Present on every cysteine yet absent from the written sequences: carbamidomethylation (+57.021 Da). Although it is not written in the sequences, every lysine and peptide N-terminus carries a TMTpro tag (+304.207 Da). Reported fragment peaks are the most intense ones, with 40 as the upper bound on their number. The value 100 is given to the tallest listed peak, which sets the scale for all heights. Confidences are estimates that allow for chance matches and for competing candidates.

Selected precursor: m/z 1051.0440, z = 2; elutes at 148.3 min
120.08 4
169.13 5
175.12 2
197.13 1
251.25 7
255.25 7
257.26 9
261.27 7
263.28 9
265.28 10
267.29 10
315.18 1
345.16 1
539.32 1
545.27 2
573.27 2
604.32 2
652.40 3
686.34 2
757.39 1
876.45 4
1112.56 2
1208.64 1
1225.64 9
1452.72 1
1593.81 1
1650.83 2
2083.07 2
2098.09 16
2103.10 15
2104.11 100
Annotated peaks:
* 1225.64 = b9
* 120.08 = imm. F
* 876.45 = y9
* 1112.56 = b8
* 1650.83 = b14
* 1593.81 = b13
Putative peptide: SSLTTGCTLPVDGGFLAT - 60%

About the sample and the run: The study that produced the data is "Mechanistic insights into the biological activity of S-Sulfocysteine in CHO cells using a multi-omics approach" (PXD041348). Organism(s): Cricetulus griseus. Experimental condition: run type: fraction series; strain: CHO-K1 GS; material: cells; extract: tryptic peptides, high pH reversed-phase fraction; fraction: fraction 3. Cleaved with trypsin. Measured on timsTOF Pro.